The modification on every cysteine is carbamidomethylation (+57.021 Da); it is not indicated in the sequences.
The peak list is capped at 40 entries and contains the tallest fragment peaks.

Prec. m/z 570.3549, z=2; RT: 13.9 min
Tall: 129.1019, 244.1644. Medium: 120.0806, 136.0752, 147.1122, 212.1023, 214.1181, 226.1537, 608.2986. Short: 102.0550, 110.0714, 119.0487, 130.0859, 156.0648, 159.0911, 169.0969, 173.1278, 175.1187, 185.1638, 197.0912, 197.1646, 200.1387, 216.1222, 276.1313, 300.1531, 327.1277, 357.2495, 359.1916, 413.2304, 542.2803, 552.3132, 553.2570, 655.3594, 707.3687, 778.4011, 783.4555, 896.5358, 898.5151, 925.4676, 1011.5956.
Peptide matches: {"KLDALLEIPK": "secure"}
Modifications: none
Matched intensity: 56%
Cleavages seen: 5 of 9
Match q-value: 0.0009
From protein: Actin-binding protein F (abpF, Q54ET6)
Protein positions: 1664-1673
Residues whose order the peaks leave open: D3-E7
Peak assignments:
- y2, 244.16
- y1-H2O, 129.10
- y2-H2O, 226.15
- y1, 147.11
- y8, 898.52
- b7, 783.46
- y3, 357.25
- y1-NH3, 130.09
- b8, 896.54
- int. LDA, 300.15
- imm(E), 102.06
- y9, 1011.60
Likely interfering peptide: VNFAVANFEK (2+, m/z 569.80): b2 214.12, y5 608.30, y6 707.37, y7 778.40, y8 925.47

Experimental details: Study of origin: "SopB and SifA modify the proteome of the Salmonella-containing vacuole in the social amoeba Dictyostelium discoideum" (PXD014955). Species listed for the study: Dictyostelium discoideum and Salmonella enterica subsp. enterica serovar Typhimurium str. 14028S. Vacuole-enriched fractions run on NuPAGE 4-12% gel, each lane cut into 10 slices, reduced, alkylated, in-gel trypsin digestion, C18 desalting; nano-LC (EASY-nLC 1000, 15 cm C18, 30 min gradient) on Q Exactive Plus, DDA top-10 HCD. Sample conditions: fraction: gel slice 2. enzyme=trypsin. These are HCD spectra.